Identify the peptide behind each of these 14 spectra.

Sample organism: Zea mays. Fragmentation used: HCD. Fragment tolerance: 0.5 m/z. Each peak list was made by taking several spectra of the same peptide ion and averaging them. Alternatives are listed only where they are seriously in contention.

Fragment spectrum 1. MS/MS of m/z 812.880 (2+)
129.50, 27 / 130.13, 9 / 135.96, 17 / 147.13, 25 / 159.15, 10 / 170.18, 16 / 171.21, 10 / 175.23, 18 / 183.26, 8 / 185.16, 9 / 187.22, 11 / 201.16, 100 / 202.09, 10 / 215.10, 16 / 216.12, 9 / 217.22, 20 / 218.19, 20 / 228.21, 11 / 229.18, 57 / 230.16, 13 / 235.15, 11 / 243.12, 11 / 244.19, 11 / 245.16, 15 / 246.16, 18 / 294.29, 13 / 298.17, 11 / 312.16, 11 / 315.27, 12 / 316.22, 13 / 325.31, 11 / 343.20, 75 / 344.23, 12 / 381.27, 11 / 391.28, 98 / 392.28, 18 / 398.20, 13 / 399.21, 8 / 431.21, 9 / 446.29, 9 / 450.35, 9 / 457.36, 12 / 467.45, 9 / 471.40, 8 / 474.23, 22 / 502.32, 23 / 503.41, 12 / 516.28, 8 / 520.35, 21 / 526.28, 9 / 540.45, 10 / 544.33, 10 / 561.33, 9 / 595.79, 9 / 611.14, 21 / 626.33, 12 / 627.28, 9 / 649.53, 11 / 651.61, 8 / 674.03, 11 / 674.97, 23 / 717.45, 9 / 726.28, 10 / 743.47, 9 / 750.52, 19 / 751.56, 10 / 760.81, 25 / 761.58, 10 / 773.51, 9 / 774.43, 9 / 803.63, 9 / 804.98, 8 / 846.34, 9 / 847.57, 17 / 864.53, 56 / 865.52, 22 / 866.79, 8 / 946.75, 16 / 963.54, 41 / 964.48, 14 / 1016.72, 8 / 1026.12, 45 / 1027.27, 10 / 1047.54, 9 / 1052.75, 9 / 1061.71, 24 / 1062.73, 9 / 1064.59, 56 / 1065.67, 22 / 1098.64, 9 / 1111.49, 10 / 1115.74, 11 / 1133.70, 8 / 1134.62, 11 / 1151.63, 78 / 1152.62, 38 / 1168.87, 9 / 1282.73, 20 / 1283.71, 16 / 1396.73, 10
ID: DLNMSTVNTEEPFK, probability 99%
Identified fragments: 130.13 = y1-NH3, 147.13 = y1, 201.16 = a2, 229.18 = b2, 294.29 = y2, 315.27 = a3, 343.20 = b3, 391.28 = y3, 392.28 = y3 M+1, 446.29 = a4, 474.23 = b4, 502.32 = y4-H2O, 520.35 = y4, 544.33 = b5-NH3, 561.33 = b5, 743.47 = b7-H2O, 750.52 = y6, 751.56 = y6 M+1, 864.53 = y7, 865.52 = y7 M+1, 963.54 = y8, 964.48 = y8 M+1, 1047.54 = y9-NH3, 1064.59 = y9, 1065.67 = y9 M+1, 1134.62 = y10-NH3, 1151.63 = y10, 1152.62 = y10 M+1, 1282.73 = y11, 1283.71 = y11 M+1, 1396.73 = y12

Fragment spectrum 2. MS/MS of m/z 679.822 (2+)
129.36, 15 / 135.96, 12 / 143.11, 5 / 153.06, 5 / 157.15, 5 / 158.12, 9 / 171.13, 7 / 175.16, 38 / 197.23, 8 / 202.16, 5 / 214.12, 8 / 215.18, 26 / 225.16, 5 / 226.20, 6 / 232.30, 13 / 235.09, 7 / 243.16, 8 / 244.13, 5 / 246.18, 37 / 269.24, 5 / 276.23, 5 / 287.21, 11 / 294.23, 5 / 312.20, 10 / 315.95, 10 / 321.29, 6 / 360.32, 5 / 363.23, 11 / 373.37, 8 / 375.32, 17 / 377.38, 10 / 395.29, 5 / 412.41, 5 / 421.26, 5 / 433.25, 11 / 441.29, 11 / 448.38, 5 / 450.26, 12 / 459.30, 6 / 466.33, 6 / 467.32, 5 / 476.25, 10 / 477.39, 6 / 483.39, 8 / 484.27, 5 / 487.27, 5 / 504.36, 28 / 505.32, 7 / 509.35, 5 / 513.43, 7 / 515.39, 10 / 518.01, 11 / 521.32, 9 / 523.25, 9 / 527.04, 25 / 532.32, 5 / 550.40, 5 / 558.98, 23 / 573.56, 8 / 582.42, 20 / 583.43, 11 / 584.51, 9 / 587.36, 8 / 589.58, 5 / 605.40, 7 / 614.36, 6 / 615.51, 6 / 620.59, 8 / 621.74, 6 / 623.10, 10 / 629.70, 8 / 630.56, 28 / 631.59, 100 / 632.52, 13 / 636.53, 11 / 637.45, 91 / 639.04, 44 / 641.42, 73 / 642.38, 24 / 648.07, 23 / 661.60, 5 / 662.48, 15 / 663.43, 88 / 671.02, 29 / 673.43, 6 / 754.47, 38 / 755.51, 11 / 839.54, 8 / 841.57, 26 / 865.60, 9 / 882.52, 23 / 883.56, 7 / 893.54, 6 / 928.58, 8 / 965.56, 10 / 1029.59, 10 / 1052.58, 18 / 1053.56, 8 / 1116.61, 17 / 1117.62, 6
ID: ELSM[Oxidation]QIHEEAR, probability 99%
Identified fragments: 157.15 = y1-H2O, 175.16 = y1, 215.18 = a2, 225.16 = b2-H2O, 243.16 = b2, 246.18 = y2, 312.20 = b3-H2O, 321.29 = y5^2+, 375.32 = y3, 459.30 = b4-H2O, 487.27 = y4-NH3, 504.36 = y4, 505.32 = y4 M+1, 515.39 = y8^2+, 558.98 = y9^2+, 587.36 = b5-H2O, 605.40 = b5, 615.51 = y10^2+, 641.42 = y5, 642.38 = y5 M+1, 671.02 = p-H2O^2+, 754.47 = y6, 755.51 = y6 M+1, 882.52 = y7, 883.56 = y7 M+1, 1029.59 = y8, 1116.61 = y9, 1117.62 = y9 M+1

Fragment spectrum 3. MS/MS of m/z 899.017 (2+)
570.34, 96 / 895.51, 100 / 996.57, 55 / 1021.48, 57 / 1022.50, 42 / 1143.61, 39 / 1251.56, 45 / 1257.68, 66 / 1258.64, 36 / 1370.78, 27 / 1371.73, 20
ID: ALELLNFTPIN[Deamidated]GKPIR, probability 90%
Identified fragments: 570.34 = y5, 895.51 = y8, 996.57 = y9, 1143.61 = y10, 1257.68 = y11, 1258.64 = y11 M+1, 1370.78 = y12, 1371.73 = y12 M+1

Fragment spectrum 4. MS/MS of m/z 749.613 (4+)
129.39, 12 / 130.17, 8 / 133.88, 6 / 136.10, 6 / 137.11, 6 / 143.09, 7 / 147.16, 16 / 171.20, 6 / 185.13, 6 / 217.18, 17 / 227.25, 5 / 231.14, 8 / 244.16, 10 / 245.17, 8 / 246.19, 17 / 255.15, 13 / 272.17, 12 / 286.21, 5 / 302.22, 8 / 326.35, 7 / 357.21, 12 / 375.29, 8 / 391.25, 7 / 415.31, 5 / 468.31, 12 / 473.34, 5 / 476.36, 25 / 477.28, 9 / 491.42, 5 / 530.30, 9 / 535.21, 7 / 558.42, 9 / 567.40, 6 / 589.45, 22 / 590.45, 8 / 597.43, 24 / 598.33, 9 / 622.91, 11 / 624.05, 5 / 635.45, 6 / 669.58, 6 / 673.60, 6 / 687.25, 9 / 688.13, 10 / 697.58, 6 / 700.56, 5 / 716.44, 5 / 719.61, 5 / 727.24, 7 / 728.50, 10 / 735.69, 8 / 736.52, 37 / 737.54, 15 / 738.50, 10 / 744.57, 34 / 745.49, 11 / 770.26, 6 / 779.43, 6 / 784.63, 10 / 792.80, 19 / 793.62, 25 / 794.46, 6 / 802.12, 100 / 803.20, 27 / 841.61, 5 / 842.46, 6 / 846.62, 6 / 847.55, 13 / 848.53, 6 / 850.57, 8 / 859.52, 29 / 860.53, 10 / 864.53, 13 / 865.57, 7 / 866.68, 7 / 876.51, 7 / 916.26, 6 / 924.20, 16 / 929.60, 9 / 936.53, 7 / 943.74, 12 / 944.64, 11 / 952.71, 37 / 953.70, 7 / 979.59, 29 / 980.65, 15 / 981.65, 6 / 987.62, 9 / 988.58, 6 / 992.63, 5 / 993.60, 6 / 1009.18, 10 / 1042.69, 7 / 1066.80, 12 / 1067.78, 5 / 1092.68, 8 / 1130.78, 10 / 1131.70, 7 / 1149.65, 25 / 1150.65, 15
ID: DRPVEFDKQEENDPFGLDQFLTEVK, probability 99%
Identified fragments: 147.16 = y1, 185.13 = b3^2+, 244.16 = a2, 246.19 = y2, 255.15 = b2-NH3, 272.17 = b2, 375.29 = y3, 468.31 = b4, 476.36 = y4, 477.28 = y4 M+1, 558.42 = b9^2+, 589.45 = y5, 590.45 = y5 M+1, 597.43 = b5, 598.33 = b5 M+1, 622.91 = b10^2+, 697.58 = y12^2+, 716.44 = a6, 736.52 = y6, 737.54 = y6 M+1, 744.57 = b12^2+, 802.12 = b13^2+, 842.46 = b7-NH3, 846.62 = y7-H2O, 847.55 = y7-NH3, 848.53 = y7-NH3 M+1, 850.57 = b14^2+, 859.52 = b7, 860.53 = b7 M+1, 864.53 = y7, 865.57 = y7 M+1, 924.20 = b15^2+, 943.74 = b16-H2O^2+, 952.71 = b16^2+, 979.59 = y8, 980.65 = y8 M+1, 987.62 = b8, 988.58 = b8 M+1, 1009.18 = b17^2+, 1066.80 = b18^2+, 1092.68 = y9, 1130.78 = b19^2+, 1149.65 = y10, 1150.65 = y10 M+1

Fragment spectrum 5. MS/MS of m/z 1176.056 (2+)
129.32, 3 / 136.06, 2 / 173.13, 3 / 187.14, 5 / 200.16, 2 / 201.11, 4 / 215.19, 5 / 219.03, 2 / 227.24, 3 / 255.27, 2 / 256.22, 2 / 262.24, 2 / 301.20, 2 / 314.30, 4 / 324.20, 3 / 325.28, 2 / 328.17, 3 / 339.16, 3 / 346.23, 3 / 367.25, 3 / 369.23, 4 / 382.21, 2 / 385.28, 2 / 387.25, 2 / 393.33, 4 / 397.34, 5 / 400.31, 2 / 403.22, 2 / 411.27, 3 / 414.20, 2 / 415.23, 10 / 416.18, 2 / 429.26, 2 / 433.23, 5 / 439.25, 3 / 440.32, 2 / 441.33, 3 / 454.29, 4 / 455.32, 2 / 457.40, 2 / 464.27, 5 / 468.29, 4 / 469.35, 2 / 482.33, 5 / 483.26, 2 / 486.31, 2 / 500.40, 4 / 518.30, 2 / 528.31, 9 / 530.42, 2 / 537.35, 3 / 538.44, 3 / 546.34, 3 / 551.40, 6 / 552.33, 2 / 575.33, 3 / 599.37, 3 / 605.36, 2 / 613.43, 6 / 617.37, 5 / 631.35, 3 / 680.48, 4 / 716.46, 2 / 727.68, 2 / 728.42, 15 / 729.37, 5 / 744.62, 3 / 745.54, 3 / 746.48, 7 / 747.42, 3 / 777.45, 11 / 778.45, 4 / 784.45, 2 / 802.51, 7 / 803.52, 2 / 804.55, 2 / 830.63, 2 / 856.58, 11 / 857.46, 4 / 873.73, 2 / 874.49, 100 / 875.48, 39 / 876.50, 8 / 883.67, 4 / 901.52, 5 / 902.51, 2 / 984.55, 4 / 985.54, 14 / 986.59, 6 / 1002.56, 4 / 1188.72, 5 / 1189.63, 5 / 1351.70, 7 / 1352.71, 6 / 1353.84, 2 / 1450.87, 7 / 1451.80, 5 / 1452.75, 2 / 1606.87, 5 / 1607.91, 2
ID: DVMSLAQGVVYWQPPESAMDK, probability 99%
Identified fragments: 136.06 = imm(Y), 187.14 = a2, 215.19 = b2, 262.24 = y2, 328.17 = b3-H2O, 346.23 = b3, 393.33 = y3, 415.23 = b4-H2O, 416.18 = b4-H2O M+1, 433.23 = b4, 464.27 = y4, 528.31 = b5-H2O, 546.34 = b5, 551.40 = y5, 552.33 = y5 M+1, 599.37 = b6-H2O, 617.37 = b6, 680.48 = y6, 728.42 = b7-NH3, 729.37 = b7-NH3 M+1, 777.45 = y7, 778.45 = y7 M+1, 784.45 = b8-H2O, 802.51 = b8, 803.52 = b8 M+1, 856.58 = y8-H2O, 874.49 = y8, 875.48 = y8 M+1, 883.67 = b9-H2O, 901.52 = b9, 902.51 = b9 M+1, 984.55 = y9-H2O, 985.54 = y9-NH3, 986.59 = y9-NH3 M+1, 1002.56 = y9, 1188.72 = y10, 1351.70 = y11, 1352.71 = y11 M+1, 1450.87 = y12, 1451.80 = y12 M+1, 1606.87 = y14, 1607.91 = y14 M+1

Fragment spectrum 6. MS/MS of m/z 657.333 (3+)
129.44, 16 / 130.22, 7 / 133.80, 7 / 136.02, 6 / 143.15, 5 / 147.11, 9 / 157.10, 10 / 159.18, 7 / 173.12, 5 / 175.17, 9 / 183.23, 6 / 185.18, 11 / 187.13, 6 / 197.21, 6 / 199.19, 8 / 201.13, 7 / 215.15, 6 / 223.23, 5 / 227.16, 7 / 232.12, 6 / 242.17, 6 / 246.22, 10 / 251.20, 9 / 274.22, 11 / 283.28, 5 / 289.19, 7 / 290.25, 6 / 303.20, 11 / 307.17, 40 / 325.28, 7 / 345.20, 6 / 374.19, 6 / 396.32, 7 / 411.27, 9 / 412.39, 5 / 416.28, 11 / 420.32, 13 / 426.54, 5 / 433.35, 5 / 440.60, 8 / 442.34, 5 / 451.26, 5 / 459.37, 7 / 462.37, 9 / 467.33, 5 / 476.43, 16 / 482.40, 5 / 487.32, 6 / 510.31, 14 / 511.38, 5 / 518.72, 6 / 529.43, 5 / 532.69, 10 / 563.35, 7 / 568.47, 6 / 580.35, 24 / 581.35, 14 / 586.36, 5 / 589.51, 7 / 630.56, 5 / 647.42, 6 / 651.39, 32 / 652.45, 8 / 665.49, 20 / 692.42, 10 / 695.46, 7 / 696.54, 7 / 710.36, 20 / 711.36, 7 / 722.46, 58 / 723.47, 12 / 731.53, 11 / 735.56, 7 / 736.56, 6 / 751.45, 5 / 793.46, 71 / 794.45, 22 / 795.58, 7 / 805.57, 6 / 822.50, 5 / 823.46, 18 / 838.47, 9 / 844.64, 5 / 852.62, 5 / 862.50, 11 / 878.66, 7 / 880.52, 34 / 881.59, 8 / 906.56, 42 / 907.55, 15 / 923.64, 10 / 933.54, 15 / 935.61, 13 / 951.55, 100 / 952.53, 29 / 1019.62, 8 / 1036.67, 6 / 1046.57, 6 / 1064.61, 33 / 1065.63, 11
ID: ESHGVAELGAILAAAC[Carbamidomethyl]IC[Carbamidomethyl]K, probability 99%
Identified fragments: 147.11 = y1, 199.19 = b2-H2O, 289.19 = y2-H2O, 307.17 = y2, 411.27 = b4, 420.32 = y3, 476.43 = b10^2+, 510.31 = b5 or y9^2+, 580.35 = y4, 589.51 = b12^2+, 651.39 = y5, 652.45 = y5 M+1, 692.42 = b7-H2O, 695.46 = y13^2+, 710.36 = b7, 711.36 = b7 M+1, 722.46 = y6, 723.47 = y6 M+1, 793.46 = y7, 794.45 = y7 M+1, 823.46 = b8, 862.50 = b9-H2O, 880.52 = b9, 881.59 = b9 M+1, 906.56 = y8, 907.55 = y8 M+1, 933.54 = b10-H2O, 951.55 = b10, 952.53 = b10 M+1, 1019.62 = y9, 1046.57 = b11-H2O, 1064.61 = b11, 1065.63 = b11 M+1

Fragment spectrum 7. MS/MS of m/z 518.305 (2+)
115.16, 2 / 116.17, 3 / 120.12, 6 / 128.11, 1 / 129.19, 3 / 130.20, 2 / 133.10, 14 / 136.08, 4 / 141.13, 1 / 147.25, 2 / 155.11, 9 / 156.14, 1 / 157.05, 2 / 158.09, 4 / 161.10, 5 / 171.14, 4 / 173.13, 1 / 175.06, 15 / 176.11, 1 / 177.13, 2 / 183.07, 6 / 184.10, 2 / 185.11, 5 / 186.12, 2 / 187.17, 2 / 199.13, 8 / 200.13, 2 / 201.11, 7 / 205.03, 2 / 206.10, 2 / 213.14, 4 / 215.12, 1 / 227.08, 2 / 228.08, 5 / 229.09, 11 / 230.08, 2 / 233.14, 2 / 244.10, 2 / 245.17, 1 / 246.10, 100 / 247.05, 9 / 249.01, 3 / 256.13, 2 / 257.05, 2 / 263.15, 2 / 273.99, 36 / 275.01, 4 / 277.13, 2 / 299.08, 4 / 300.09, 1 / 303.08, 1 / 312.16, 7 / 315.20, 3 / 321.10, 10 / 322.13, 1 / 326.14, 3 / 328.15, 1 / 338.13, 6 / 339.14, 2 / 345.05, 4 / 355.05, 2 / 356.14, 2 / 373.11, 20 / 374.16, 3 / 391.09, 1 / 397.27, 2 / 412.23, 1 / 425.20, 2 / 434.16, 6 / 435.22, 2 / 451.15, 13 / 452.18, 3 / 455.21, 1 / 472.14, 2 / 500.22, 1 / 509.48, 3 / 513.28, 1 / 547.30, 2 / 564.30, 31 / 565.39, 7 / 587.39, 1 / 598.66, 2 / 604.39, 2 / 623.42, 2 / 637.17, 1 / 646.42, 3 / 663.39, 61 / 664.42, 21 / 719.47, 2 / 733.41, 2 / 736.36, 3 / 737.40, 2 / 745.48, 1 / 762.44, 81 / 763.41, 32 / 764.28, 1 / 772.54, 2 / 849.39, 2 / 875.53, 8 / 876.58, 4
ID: C[Carbamidomethyl]LVVLLYR, probability 99%
Identified fragments: 133.10 = a1, 136.08 = imm(Y), 157.05 = y1-H2O, 158.09 = y1-NH3, 175.06 = y1, 246.10 = a2, 256.13 = b2-H2O, 273.99 = b2, 321.10 = y2-NH3, 338.13 = y2, 373.11 = b3, 374.16 = b3 M+1, 434.16 = y3-NH3, 435.22 = y3-NH3 M+1, 451.15 = y3, 452.18 = y3 M+1, 472.14 = b4, 547.30 = y4-NH3, 564.30 = y4, 565.39 = y4 M+1, 646.42 = y5-NH3, 663.39 = y5, 664.42 = y5 M+1, 762.44 = y6, 763.41 = y6 M+1, 875.53 = y7, 876.58 = y7 M+1

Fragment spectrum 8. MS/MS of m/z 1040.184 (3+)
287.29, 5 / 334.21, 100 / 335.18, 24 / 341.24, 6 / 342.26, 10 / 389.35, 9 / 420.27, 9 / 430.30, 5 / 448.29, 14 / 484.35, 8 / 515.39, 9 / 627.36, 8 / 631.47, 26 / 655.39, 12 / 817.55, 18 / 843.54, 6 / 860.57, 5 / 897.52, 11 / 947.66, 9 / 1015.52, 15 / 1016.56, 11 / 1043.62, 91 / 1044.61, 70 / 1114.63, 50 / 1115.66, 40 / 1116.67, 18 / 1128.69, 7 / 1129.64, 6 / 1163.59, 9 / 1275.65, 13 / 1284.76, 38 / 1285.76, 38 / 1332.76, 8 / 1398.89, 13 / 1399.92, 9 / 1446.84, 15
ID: FADLINNAAESHYQFLGIAPEADIEEIK, probability 90%
Identified fragments: 334.21 = b3, 389.35 = y3, 631.47 = y5, 817.55 = y7, 1043.62 = y9, 1044.61 = y9 M+1, 1114.63 = y10, 1115.66 = y10 M+1, 1128.69 = b11-H2O, 1284.76 = y12, 1285.76 = y12 M+1, 1446.84 = b13

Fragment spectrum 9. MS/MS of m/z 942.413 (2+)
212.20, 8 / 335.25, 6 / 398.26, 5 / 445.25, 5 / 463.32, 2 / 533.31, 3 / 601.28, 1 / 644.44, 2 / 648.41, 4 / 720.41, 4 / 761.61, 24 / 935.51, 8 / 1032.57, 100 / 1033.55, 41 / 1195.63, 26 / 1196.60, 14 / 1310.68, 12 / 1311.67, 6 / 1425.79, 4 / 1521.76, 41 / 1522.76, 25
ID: AGYAPNDYPSEAEWSAR, probability 90%
Identified fragments: 335.25 = a4, 648.41 = y5, 761.61 = y13^2+, 935.51 = y8, 1032.57 = y9, 1033.55 = y9 M+1, 1195.63 = y10, 1196.60 = y10 M+1, 1310.68 = y11, 1311.67 = y11 M+1, 1521.76 = y13, 1522.76 = y13 M+1

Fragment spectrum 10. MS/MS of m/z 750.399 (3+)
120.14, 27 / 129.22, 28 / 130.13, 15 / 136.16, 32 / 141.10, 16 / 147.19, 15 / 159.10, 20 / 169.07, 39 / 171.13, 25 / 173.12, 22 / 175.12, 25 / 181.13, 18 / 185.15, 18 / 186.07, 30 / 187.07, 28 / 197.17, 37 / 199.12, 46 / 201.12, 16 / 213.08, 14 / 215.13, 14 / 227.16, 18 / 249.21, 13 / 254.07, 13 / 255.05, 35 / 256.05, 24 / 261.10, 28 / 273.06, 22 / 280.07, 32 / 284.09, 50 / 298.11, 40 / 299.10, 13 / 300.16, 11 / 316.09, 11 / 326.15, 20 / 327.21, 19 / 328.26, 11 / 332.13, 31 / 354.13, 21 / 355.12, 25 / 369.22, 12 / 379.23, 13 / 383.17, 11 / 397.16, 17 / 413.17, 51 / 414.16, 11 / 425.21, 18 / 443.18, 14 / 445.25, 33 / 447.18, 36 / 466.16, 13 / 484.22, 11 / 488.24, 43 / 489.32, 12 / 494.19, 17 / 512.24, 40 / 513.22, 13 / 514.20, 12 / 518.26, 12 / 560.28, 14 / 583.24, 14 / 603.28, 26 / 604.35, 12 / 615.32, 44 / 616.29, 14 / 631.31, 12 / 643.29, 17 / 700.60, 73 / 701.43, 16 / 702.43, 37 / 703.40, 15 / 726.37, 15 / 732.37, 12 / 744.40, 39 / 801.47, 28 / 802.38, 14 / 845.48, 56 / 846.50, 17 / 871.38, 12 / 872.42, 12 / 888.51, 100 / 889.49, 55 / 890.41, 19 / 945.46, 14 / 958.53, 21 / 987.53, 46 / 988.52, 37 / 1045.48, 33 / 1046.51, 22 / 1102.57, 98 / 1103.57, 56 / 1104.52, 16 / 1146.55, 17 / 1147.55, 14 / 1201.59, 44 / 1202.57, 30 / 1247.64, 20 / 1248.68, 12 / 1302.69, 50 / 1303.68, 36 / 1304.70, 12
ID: ANSVAPWYITTSLTEGILANK, probability 99%
Identified fragments: 136.16 = imm(Y), 147.19 = y1, 159.10 = imm(W), 169.07 = b2-NH3, 186.07 = b2, 261.10 = y2, 273.06 = b3, 332.13 = y3, 354.13 = b4-H2O, 355.12 = b4-NH3, 425.21 = b5-H2O, 443.18 = b5, 445.25 = y4, 603.28 = b11^2+, 615.32 = y6, 616.29 = y6 M+1, 726.37 = b7, 744.40 = y7, 845.48 = y8, 871.38 = b8-H2O, 872.42 = b8-NH3, 958.53 = y9, 1045.48 = y10, 1046.51 = y10 M+1, 1146.55 = y11, 1147.55 = y11 M+1, 1247.64 = y12, 1248.68 = y12 M+1

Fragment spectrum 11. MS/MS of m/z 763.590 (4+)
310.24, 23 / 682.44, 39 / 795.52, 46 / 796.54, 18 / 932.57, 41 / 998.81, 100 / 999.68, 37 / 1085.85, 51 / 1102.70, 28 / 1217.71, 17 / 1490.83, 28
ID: C[Carbamidomethyl]GMSGASAC[Carbamidomethyl]SSPASHLSWDGIHLTEAAYK, probability 90%
Identified fragments: 310.24 = y2, 682.44 = y6, 795.52 = y7, 796.54 = y7 M+1, 932.57 = y8, 998.81 = y18^2+, 1085.85 = y20^2+, 1102.70 = y10, 1217.71 = y11, 1490.83 = y13

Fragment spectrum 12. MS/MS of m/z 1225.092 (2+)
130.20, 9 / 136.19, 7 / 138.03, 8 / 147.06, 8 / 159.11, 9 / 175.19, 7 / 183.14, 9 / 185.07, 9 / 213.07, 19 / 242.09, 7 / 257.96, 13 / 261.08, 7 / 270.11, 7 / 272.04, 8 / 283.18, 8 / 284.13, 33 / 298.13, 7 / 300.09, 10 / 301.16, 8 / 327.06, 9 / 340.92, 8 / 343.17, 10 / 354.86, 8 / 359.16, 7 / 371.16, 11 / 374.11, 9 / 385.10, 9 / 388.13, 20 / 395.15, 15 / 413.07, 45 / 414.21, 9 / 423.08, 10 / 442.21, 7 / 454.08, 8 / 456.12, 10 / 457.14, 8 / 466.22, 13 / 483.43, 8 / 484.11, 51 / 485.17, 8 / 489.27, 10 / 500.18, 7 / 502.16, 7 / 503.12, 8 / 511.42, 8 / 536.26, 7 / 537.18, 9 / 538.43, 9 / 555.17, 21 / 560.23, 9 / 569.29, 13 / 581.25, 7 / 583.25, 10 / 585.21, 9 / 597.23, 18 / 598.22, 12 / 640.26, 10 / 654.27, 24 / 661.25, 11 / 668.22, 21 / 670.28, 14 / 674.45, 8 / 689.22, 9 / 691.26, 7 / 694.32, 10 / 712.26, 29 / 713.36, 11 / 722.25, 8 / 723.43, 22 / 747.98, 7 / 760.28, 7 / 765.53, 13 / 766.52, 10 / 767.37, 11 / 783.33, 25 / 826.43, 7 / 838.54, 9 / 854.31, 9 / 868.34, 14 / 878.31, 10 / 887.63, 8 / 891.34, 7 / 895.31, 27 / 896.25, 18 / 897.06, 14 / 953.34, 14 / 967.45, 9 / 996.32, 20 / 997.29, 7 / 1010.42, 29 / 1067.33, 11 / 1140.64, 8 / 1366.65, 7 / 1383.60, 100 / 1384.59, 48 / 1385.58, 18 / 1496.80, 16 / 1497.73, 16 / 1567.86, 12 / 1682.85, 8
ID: AVPDAEAIDALPYIDGDYGDAAVK, probability 99%
Identified fragments: 136.19 = imm(Y), 147.06 = y1, 300.09 = y3-NH3, 371.16 = y4-NH3, 388.13 = y4, 454.08 = b5, 503.12 = y5, 555.17 = a6, 560.23 = y6, 583.25 = b6, 654.27 = b7, 723.43 = y7, 767.37 = b8, 838.54 = y8, 854.31 = a9, 878.31 = y9-NH3, 895.31 = y9, 896.25 = y9 M+1, 953.34 = b10, 1010.42 = y10, 1366.65 = y13-NH3, 1383.60 = y13, 1384.59 = y13 M+1, 1496.80 = y14, 1497.73 = y14 M+1, 1567.86 = y15, 1682.85 = y16

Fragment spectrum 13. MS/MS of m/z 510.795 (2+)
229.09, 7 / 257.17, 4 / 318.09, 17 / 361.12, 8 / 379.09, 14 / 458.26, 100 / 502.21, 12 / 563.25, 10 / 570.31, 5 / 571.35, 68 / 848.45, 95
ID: ATYNLLGLR, probability 90%
Identified fragments: 318.09 = b3-H2O, 458.26 = y4, 563.25 = b5, 571.35 = y5, 848.45 = y7

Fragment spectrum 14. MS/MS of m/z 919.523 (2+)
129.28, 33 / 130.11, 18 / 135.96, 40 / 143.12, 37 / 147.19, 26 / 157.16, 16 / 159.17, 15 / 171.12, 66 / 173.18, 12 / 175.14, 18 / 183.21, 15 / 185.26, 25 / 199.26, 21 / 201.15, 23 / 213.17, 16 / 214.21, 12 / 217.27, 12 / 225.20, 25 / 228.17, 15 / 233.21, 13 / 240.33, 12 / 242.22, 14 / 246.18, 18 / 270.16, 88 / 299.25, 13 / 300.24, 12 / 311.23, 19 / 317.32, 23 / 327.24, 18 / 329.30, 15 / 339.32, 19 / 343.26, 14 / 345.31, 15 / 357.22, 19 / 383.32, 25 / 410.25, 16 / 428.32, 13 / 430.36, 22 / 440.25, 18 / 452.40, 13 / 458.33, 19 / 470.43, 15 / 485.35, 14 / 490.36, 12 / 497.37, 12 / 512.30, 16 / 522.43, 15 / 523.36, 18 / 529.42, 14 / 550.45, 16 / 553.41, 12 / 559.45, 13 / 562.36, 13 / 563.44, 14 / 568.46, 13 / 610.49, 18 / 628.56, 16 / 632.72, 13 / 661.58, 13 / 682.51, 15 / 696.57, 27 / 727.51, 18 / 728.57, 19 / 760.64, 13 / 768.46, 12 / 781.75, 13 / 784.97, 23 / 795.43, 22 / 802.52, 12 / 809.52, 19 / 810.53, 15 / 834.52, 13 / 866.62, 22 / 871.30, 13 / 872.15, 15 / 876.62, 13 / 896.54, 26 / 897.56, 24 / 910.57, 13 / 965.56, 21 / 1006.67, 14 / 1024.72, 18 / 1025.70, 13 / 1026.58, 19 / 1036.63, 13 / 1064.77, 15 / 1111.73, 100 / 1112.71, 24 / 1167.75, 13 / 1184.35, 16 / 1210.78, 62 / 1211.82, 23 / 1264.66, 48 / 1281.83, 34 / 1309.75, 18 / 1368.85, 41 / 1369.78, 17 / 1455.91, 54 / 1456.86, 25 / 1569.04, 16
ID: AVVLSSAVSQSLHELAVK, probability 99%
Identified fragments: 129.28 = y1-H2O, 143.12 = a2, 147.19 = y1, 171.12 = b2, 242.22 = a3, 246.18 = y2, 270.16 = b3, 299.25 = y3-H2O, 317.32 = y3, 383.32 = b4, 430.36 = y4, 452.40 = b5-H2O, 470.43 = b5, 529.42 = a6, 559.45 = y5, 610.49 = b7-H2O, 628.56 = b7, 696.57 = y6, 727.51 = b8, 728.57 = y14^2+, 809.52 = y7, 834.52 = y16^2+, 896.54 = y8, 910.57 = p-H2O^2+, 1006.67 = y9-H2O, 1024.72 = y9, 1025.70 = y9 M+1, 1111.73 = y10, 1112.71 = y10 M+1, 1210.78 = y11, 1211.82 = y11 M+1, 1281.83 = y12, 1368.85 = y13, 1369.78 = y13 M+1, 1455.91 = y14, 1456.86 = y14 M+1, 1569.04 = y15